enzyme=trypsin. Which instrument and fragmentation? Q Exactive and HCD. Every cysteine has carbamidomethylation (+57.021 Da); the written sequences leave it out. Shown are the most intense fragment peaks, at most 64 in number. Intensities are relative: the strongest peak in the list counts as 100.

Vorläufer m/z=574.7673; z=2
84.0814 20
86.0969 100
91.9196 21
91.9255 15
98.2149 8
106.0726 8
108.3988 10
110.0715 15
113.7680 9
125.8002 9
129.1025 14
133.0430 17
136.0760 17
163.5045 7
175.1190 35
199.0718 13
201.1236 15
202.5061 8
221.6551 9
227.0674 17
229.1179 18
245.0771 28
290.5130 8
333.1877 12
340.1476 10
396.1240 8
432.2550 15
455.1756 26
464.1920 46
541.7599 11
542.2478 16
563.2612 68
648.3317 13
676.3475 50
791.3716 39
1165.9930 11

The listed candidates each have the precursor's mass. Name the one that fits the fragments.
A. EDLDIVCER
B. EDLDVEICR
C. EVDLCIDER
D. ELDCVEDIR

Selected: A, EDLDIVCER. Looking at matched b and y ions, we get 6 for A, 4 for B, 2 for C and 2 for D.

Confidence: near certain, 99%
Peak identities: {"immonium L/I": 86.10, "immonium C(cam)": 133.04, "y1": 175.12, "int DL-CO": 201.12, "b2-H2O": 227.07, "int DL": 229.12, "b2": 245.08, "b3-H2O": 340.15, "b4-H2O": 455.18, "y3": 464.19, "y4": 563.26, "y5": 676.35, "y6": 791.37}